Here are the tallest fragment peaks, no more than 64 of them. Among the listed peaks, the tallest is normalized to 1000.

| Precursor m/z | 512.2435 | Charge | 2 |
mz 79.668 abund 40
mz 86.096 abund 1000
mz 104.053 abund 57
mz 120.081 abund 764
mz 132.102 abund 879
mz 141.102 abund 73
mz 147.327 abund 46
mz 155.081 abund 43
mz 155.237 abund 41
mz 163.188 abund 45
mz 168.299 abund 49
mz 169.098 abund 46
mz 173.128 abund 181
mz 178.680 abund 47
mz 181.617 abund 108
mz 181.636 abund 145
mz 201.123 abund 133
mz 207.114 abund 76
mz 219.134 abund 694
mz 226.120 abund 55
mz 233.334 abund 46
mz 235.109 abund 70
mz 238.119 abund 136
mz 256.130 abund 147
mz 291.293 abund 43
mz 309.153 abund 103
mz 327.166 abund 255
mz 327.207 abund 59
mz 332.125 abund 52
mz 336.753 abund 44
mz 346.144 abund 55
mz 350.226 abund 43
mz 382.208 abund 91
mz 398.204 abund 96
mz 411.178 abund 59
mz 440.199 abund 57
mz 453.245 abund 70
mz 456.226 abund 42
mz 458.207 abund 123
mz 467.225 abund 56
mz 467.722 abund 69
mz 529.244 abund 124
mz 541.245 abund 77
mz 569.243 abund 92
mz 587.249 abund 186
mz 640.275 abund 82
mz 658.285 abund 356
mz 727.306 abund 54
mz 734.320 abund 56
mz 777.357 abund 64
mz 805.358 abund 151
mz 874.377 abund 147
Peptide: APGTAMEFSL (0.99)
Modified residues: none; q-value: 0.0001; Residues whose order the peaks leave open: A1-P2
Marked peaks:
86.10,L/I immonium
104.05,M immonium
120.08,F immonium
132.10,y1+
141.10,a2+
155.08,int PG
169.10,b2+
201.12,y2-H2O+
207.11,int FS-CO
219.13,y2+
226.12,b3+
235.11,int FS
238.12,int PGT-H2O
256.13,int PGT
309.15,b4-H2O+
327.17,b4+
332.13,int AME
398.20,b5+
458.21,int PGTAM
529.24,b6+
587.25,int PGTAME
640.28,b7-H2O+
658.29,b7+
777.36,a8+
805.36,b8+
874.38,b9-H2O+

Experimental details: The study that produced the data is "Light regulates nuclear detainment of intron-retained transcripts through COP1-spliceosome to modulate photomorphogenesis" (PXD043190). In terms of species, the sample is from Arabidopsis thaliana. Sample conditions: genotype: DCS1 overexpression (YFP tag); treatment: immunoprecipitation bait DCS1 (YFP tag). Digest: trypsin. How were the spectra acquired? On Orbitrap Fusion, using HCD.